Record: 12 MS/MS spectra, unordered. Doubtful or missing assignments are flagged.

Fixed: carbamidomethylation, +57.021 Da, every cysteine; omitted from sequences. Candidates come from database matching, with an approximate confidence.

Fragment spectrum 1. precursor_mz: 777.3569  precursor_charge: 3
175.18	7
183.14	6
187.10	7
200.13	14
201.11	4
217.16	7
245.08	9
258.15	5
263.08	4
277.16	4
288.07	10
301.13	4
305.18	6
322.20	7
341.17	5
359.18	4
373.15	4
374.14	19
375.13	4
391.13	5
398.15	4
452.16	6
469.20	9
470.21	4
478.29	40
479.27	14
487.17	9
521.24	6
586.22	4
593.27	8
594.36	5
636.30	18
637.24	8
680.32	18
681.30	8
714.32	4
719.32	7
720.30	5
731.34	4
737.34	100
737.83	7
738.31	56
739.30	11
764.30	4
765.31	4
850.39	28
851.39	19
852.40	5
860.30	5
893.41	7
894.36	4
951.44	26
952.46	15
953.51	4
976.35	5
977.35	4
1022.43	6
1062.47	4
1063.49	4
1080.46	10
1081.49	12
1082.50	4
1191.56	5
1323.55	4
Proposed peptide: AQTGEPFEFDQETLGSDGVFR
Estimated confidence: high
Backbone bonds with an ion: 14 of 20
Protein's organism: Trichodesmium erythraeum
Fragment assignments:
| m/z | ion |
|---|---|
| 175.18 | y(1) |
| 183.14 | b(2)-NH3 |
| 200.13 | b(2) |
| 301.13 | b(3) |
| 305.18 | y(2)-NH3 |
| 322.20 | y(2) |
| 469.20 | b(5)-H2O |
| 478.29 | y(4) |
| 479.27 | y(4) iso1 |
| 487.17 | b(5) |
| 593.27 | y(5) |
| 680.32 | y(6) |
| 714.32 | b(7)-NH3 |
| 719.32 | y(7)-H2O |
| 731.34 | b(7) |
| 737.34 | y(7) |
| 850.39 | y(8) |
| 851.39 | y(8) iso1 |
| 951.44 | y(9) |
| 952.46 | y(9) iso1 |
| 1062.47 | y(10)-H2O |
| 1080.46 | y(10) |
| 1191.56 | y(11)-NH3 |
| 1323.55 | y(12) |

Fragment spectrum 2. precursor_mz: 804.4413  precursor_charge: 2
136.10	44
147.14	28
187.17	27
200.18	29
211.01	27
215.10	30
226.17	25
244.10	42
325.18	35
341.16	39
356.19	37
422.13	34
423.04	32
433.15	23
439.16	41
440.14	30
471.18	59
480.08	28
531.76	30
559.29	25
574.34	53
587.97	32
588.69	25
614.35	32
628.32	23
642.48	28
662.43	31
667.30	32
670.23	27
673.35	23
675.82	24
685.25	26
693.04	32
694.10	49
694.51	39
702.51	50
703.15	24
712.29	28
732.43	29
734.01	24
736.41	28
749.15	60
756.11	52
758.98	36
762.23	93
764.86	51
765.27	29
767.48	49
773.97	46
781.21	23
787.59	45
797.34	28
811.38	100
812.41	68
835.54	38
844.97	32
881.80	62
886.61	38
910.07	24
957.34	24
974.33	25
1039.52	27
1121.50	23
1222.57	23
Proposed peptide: QNLTINLPENPVQK
Estimated confidence: fairly high
Backbone bonds with an ion: 4 of 13
Protein's organism: Trichodesmium erythraeum
Fragment assignments:
| m/z | ion |
|---|---|
| 147.14 | y(1) |
| 215.10 | a(2) |
| 226.17 | b(2)-NH3 |
| 356.19 | b(3) |
| 439.16 | b(4)-H2O |
| 471.18 | y(4) |
| 667.30 | b(6)-NH3 |
| 797.34 | b(7) |
| 811.38 | y(7) |

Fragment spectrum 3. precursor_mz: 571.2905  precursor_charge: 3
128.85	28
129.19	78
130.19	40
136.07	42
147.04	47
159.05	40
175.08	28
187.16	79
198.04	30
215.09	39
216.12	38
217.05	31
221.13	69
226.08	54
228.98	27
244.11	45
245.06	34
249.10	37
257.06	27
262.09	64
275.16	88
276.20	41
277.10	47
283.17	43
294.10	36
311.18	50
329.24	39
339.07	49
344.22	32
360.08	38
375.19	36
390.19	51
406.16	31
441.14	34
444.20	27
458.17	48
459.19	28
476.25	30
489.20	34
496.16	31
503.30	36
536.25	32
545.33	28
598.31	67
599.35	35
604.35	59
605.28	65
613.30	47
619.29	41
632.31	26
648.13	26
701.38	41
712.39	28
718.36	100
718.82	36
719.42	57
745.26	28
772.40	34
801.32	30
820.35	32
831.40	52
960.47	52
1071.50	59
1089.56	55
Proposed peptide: M[+15.9949]NITFEELNTIDKK
Estimated confidence: high
Backbone bonds with an ion: 12 of 13
Protein's organism: Trichodesmium erythraeum
Fragment assignments:
| m/z | ion |
|---|---|
| 147.04 | y(1) |
| 257.06 | y(2)-H2O |
| 262.09 | b(2) |
| 275.16 | y(2) |
| 375.19 | b(3) |
| 390.19 | y(3) |
| 441.14 | b(7)²⁺ |
| 458.17 | b(4)-H2O |
| 476.25 | b(4) |
| 503.30 | y(4) |
| 545.33 | y(9)²⁺ |
| 604.35 | y(5) |
| 605.28 | b(10)²⁺ or b(5)-H2O |
| 619.29 | y(10)²⁺ |
| 718.36 | y(6) |
| 831.40 | y(7) |
| 960.47 | y(8) |
| 1089.56 | y(9) |

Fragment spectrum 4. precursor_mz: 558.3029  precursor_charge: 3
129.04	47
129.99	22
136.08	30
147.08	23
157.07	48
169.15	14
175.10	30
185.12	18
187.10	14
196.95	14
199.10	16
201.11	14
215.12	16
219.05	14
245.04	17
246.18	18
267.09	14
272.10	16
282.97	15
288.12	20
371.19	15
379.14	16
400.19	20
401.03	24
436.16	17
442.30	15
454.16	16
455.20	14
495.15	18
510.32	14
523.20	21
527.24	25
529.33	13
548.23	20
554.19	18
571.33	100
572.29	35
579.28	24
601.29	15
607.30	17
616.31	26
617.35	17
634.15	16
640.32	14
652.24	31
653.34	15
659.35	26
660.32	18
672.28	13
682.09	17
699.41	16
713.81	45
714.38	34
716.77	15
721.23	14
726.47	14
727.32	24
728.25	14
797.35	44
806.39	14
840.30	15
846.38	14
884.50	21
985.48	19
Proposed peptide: no peptide assigned

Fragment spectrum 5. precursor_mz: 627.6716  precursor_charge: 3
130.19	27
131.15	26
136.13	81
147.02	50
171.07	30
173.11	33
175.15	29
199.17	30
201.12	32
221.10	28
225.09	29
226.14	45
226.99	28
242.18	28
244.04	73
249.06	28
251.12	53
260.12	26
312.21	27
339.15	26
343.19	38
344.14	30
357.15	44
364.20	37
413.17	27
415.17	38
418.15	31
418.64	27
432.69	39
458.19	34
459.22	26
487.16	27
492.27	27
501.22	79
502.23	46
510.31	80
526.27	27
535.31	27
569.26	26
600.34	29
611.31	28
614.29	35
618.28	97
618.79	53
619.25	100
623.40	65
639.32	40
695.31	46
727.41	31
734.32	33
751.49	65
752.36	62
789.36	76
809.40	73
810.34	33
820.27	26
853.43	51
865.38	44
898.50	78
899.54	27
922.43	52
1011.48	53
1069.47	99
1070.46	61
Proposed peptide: LQTLENIFLNGHPTQR
Estimated confidence: high
Backbone bonds with an ion: 8 of 15
Protein's organism: Trichodesmium erythraeum
Fragment assignments:
| m/z | ion |
|---|---|
| 175.15 | y(1) |
| 225.09 | b(2)-NH3 |
| 242.18 | b(2) |
| 343.19 | b(3) |
| 357.15 | y(9)³⁺ |
| 501.22 | y(4) |
| 526.27 | y(9)-H2O²⁺ |
| 535.31 | y(9)²⁺ |
| 695.31 | y(6) |
| 809.40 | y(7) |
| 810.34 | y(7) iso1 |
| 820.27 | y(14)²⁺ |
| 922.43 | y(8) |
| 1069.47 | y(9) |
| 1070.46 | y(9) iso1 |

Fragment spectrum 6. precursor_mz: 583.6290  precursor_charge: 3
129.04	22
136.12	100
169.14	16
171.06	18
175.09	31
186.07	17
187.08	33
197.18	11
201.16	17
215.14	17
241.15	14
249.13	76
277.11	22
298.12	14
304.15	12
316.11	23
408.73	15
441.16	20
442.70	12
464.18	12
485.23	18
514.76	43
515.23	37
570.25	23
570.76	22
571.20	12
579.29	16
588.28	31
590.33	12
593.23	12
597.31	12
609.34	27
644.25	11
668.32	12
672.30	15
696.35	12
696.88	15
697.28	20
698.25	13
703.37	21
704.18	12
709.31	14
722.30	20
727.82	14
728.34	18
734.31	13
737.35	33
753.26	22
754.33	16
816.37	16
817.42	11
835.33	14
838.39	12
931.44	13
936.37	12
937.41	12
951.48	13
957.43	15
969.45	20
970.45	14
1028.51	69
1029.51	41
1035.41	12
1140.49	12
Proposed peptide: no reliable match

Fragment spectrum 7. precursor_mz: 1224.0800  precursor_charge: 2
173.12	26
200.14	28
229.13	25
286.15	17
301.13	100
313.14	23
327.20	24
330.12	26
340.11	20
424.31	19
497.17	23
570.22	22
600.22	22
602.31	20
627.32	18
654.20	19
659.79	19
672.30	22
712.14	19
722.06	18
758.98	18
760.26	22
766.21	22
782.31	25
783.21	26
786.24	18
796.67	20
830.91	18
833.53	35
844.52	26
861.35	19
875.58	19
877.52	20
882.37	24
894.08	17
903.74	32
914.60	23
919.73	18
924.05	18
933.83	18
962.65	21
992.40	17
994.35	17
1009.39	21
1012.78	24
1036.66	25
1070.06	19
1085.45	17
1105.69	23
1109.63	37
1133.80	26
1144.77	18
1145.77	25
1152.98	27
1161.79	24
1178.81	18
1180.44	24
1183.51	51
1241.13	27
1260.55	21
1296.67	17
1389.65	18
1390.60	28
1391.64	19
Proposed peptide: VETVDDGTTQDVEVDLMADLPGK
Estimated confidence: low
Fragment assignments:
| m/z | ion |
|---|---|
| 229.13 | b(2) |
| 301.13 | y(3) |
| 330.12 | b(3) |
| 600.22 | y(6) |
| 844.52 | y(8) |
| 1260.55 | b(12) |
| 1389.65 | b(13) |

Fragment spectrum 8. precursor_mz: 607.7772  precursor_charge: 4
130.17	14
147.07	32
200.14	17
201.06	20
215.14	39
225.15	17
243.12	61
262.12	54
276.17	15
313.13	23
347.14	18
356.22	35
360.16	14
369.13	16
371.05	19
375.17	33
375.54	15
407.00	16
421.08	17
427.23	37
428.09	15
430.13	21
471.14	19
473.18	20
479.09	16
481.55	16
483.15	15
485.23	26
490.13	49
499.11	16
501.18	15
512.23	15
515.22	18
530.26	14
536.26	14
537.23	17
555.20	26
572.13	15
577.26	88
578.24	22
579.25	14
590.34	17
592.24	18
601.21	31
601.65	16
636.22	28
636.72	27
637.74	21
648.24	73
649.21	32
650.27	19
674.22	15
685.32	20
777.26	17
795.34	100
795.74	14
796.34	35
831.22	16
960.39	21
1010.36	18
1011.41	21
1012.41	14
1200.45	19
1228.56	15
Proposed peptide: unassigned

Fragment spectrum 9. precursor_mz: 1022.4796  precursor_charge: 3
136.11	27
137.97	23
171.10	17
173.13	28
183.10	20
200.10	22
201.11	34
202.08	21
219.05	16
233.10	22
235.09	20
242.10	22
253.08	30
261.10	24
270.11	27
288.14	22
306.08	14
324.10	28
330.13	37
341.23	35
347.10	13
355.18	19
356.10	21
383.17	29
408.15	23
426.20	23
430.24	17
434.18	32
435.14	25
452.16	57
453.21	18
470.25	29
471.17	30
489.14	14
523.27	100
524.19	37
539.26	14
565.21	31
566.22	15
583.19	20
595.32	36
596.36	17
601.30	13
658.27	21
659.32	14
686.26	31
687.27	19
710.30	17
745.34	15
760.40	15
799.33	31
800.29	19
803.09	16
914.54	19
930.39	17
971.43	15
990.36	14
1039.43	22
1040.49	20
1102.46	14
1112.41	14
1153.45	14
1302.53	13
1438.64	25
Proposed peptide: EASLSLLDEEDAKETAPYFDYIIQAM[+15.9949]S
Estimated confidence: fairly high
Backbone bonds with an ion: 8 of 26
Protein's organism: Trichodesmium erythraeum
Fragment assignments:
| m/z | ion |
|---|---|
| 136.11 | Y immonium |
| 173.13 | a(2) |
| 183.10 | b(2)-H2O |
| 201.11 | b(2) |
| 235.09 | y(2)-H2O |
| 253.08 | y(2) |
| 270.11 | b(3)-H2O |
| 288.14 | b(3) |
| 306.08 | y(3)-H2O |
| 324.10 | y(3) |
| 383.17 | b(4)-H2O |
| 434.18 | y(4)-H2O |
| 452.16 | y(4) |
| 453.21 | y(4) iso1 |
| 470.25 | b(5)-H2O |
| 565.21 | y(5) |
| 566.22 | y(5) iso1 |
| 583.19 | b(6)-H2O |
| 601.30 | b(6) |
| 990.36 | y(17)²⁺ |

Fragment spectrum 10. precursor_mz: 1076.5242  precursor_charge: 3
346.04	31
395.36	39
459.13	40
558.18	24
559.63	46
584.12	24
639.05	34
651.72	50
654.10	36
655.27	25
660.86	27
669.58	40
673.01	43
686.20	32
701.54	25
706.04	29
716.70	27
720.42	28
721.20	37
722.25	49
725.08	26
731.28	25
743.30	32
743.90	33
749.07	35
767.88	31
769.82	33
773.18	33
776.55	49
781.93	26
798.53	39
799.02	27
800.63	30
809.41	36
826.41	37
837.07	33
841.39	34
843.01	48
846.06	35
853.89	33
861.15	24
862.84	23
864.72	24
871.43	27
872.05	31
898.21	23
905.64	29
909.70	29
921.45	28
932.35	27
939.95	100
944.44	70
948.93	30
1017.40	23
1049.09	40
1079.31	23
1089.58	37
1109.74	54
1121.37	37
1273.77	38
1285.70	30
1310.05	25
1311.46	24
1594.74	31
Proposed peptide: unidentified

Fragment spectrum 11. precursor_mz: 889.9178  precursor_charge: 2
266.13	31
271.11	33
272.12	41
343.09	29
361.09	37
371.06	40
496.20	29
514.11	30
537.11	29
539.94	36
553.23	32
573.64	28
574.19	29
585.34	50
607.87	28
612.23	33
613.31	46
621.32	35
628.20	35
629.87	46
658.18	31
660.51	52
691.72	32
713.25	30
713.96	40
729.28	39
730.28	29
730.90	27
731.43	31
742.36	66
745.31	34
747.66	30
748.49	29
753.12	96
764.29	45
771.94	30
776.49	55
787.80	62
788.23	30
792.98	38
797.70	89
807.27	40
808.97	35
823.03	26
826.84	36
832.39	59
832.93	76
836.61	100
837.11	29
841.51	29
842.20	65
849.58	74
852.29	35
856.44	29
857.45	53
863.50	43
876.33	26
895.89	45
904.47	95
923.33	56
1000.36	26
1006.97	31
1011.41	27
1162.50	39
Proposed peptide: no reliable match

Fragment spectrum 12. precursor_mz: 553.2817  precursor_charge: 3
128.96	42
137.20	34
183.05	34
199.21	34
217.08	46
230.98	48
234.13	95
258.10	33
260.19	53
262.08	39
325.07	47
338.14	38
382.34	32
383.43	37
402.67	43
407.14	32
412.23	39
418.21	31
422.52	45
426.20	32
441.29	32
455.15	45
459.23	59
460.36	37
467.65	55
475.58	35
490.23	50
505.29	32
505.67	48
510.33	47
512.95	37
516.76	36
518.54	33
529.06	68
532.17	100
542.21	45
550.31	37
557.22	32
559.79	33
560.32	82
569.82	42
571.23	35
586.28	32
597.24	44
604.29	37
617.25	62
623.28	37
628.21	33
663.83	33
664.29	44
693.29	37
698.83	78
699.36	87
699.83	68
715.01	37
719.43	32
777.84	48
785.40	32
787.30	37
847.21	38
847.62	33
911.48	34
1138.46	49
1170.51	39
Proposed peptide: no peptide assigned

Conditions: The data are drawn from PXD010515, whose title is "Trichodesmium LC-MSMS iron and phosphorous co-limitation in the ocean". Sample origin: Trichodesmium erythraeum IMS101. Conditions of this sample: strain: IMS101. Cleaved with trypsin. Spectra from Orbitrap Fusion. Fragment m/z values are accurate only to about 0.5.